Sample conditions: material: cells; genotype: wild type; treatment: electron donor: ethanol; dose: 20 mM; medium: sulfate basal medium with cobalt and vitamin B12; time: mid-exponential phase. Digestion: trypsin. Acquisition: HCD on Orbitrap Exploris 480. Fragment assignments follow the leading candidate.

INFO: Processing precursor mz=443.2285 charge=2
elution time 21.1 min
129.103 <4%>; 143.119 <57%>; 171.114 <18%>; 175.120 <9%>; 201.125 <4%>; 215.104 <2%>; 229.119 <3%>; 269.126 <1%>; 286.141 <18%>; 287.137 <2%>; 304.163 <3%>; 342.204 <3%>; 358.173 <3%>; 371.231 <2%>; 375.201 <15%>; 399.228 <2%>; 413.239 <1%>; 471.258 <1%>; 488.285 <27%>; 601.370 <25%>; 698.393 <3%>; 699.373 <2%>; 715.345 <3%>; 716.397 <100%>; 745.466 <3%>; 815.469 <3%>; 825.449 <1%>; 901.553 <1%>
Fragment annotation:
175.120	y1
715.345	y5
358.173	y5²⁺
171.114	b2
286.141	b3
143.119	a2
Match: GLDYYVR
Posterior probability: 0.80
Runners-up: -
Neutral mass: 884.442 Da
Looks chimeric with: AVDLLAER [z=2] - y2 304.163, y3 375.201, b4 399.228, y4 488.285, y5 601.370, y6 716.397, y7 815.469